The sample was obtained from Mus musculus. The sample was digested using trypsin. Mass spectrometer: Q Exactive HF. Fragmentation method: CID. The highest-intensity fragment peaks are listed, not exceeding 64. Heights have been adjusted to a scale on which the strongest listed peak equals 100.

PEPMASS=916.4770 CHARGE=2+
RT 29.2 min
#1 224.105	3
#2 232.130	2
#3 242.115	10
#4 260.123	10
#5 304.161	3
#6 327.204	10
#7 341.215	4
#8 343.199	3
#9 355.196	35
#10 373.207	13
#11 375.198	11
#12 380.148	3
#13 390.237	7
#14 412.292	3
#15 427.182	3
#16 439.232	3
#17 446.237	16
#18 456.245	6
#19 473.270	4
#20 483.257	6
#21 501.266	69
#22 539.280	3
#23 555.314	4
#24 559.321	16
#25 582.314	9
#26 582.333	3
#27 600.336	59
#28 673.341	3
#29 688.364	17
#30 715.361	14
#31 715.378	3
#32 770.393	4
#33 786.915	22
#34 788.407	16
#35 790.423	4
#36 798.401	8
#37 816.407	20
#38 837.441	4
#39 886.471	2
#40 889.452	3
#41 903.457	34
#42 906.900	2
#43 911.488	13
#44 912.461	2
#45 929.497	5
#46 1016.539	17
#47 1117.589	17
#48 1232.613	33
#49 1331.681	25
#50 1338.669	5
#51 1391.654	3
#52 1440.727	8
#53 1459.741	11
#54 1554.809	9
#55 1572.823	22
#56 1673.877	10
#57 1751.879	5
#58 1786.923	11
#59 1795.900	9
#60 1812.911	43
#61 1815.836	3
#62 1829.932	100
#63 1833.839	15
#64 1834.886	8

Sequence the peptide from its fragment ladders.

Precursor at m/z 916.4770 and 2+, hence neutral mass 1830.939 Da.

y ladder as read from the C-terminus, with water plus a proton (19.018) as the base:
y2 304.161: +285.143 = a gap, perhaps E + R, or V + W
y3 375.198: +71.037 = A
y4 446.237: +71.039 = A
y5 559.321: +113.084 = L/I
y6 688.364: +129.043 = E
y8 903.457: +215.093 = a gap, perhaps N + T, or Q + S
y9 1016.539: +113.082 = L/I
y10 1117.589: +101.050 = T
y11 1232.613: +115.024 = D
y12 1331.681: +99.068 = V
y13 1459.741: +128.060 = Q
y14 1572.823: +113.082 = L/I
y15 1673.877: +101.054 = T
The whole peptide (MH+) lies 158.07 above the last y ion, matching T with the terminal +57.02

b ladder, read from the N-terminal end, beginning with a proton (1.007):
b2 260.123: +259.116 = a gap, perhaps C(+57.02) + V, or K + M, or M + Q
b3 373.207: +113.084 = L/I
b4 501.266: +128.059 = Q
b5 600.336: +99.070 = V
b6 715.361: +115.025 = D
b7 816.407: +101.046 = T
b8 929.497: +113.090 = L/I

Partial sequence: [Carbamidomethyl]-TTLQVDTL[gap 215.093]ELAA[gap 285.143]. Each L may be isoleucine.

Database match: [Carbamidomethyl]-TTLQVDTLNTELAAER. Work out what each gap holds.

Gap 215.093 -> NT (215.091)
Gap 285.143 -> ER (285.144)
The peptide's calculated mass is 1830.932 Da.

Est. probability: 0.85
Fragment annotation:
232.130,a2
242.115,b2-H2O
260.123,b2
304.161,y2
343.199,internal-TLQ
355.196,b3-H2O
373.207,b3
375.198,y3
446.237,y4
456.245,internal-LQVD
473.270,a4
483.257,b4-H2O
501.266,b4
559.321,y5
582.333,b5-H2O
600.336,b5
688.364,y6
715.361,b6
786.915,y14^2
798.401,b7-H2O
816.407,b7
837.441,y15^2
903.457,y8
911.488,b8-H2O
912.461,b8-NH3
929.497,b8
1016.539,y9
1117.589,y10
1232.613,y11
1331.681,y12
1440.727,b13-NH3
1459.741,y13
1554.809,y14-H2O
1572.823,y14
1673.877,y15